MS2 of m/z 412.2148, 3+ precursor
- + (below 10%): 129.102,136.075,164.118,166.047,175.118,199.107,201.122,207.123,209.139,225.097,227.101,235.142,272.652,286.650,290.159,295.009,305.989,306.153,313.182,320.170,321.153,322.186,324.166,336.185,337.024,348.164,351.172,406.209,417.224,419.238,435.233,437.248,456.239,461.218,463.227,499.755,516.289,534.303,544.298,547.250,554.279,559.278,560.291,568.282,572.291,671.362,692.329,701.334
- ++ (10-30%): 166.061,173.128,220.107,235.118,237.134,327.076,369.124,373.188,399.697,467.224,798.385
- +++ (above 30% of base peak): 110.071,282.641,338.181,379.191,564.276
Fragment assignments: 175.12 [y1], 338.18 [y2], 467.22 [y3], 564.28 [y4], 282.64 [y4^2], 701.33 [y5], 351.17 [y5^2], 798.39 [y6], 399.70 [y6^2], 456.24 [y7^2], 499.76 [y8^2], 568.28 [y9^2], 379.19 [y9^3], 237.13 [b2], 324.17 [b3], 437.25 [b4], 534.30 [b5], 671.36 [b6], 336.19 [b6^2], 320.17 [y2-H2O], 321.15 [y2-NH3], 547.25 [y4-NH3], 559.28 [y9-H2O^2], 306.15 [b3-H2O], 419.24 [b4-H2O], 516.29 [b5-H2O], 209.14 [a2], 406.21 [parent-H2O^3], 173.13 [SI-CO internal], 199.11 [PE-CO internal], 201.12 [SI internal], 207.12 [PH-CO internal], 225.10 [HS internal], 227.10 [PE internal], 235.12 [PH internal], 435.23 [HSIP internal], 110.07 [H immonium], 136.08 [Y immonium]
ID: VHSIPHPEYR - near certain, 99%
PTMs: none; Error: -2.3 ppm; Matched intensity: 78%; Species: Homo sapiens; Precursor neutral mass: 1233.623 Da

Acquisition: Sample origin: Homo sapiens. Dissociation method: HCD.